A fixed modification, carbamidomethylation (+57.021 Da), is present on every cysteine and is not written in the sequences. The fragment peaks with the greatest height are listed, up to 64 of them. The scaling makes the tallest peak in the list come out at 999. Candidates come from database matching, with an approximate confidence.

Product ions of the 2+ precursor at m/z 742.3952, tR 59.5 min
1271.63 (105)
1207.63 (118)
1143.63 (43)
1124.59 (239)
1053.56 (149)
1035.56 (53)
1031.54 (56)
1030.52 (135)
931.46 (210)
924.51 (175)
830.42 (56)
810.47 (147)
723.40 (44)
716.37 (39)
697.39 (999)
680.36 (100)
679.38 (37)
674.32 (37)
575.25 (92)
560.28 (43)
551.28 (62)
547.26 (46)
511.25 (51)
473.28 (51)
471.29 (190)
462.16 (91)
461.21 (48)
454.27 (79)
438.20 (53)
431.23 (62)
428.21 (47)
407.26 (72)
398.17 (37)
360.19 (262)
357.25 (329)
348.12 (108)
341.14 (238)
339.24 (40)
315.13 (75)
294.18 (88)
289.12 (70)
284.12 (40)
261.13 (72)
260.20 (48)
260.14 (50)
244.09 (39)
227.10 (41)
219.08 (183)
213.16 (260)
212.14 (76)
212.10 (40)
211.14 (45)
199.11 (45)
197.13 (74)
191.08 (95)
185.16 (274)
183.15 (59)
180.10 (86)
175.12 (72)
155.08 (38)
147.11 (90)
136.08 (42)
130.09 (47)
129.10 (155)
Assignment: VIM[+15.9949]AENIPENPLK
Estimated confidence: 0.99
Also possible: none
Molecular formula: C65H110N16O21S | Precursor error: +0.4 ppm | Intensity explained: 77% | Cleavages seen: 10 of 12 | Organism: Homo sapiens | Measured neutral mass: 1482.776 Da | Residues whose order the peaks leave open: V1-I2, P8-E9
Peaks accounted for: y(1)-H2O+ at 129.10, y(1)-NH3+ at 130.09, y(1)+ at 147.11, internal-IP-CO at 183.15, a(2)+ at 185.16, internal-M[+15.9949]A-CO at 191.08, internal-PE-CO at 199.11, internal-IP at 211.14, internal-NP at 212.10, b(2)+ at 213.16, internal-M[+15.9949]A at 219.08, internal-PE at 227.10, internal-EN at 244.09, y(2)+ at 260.20, internal-IM[+15.9949] at 261.13, internal-AEN at 315.13, y(3)-H2O+ at 339.24, internal-PEN at 341.14, internal-M[+15.9949]AE at 348.12, y(3)+ at 357.25, b(3)+ at 360.19, internal-AENI at 428.21, b(4)+ at 431.23, internal-PENP at 438.20, y(4)-NH3+ at 454.27, internal-IM[+15.9949]AE at 461.21, internal-M[+15.9949]AEN at 462.16, y(4)+ at 471.29, internal-PENPL at 551.28, b(5)+ at 560.28, b(6)+ at 674.32, y(6)-H2O+ at 679.38, y(6)-NH3+ at 680.36, y(6)+ at 697.39, b(7)-CH4SO+ at 723.40, y(7)+ at 810.47, y(8)+ at 924.51, y(9)+ at 1053.56, y(10)+ at 1124.59, y(11)-CH4SO+ at 1207.63, y(11)+ at 1271.63

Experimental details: The sample originates from Homo sapiens. Conditions of this sample: clinical group: histologically normal; time: adult; material: CD8+ T cells; extract: SDS-PAGE gel protein fractionation; method: gel fractionation, LTQ Orbitrap Elite; fraction: 10. Digestion protease: trypsin. Fragmentation method: HCD.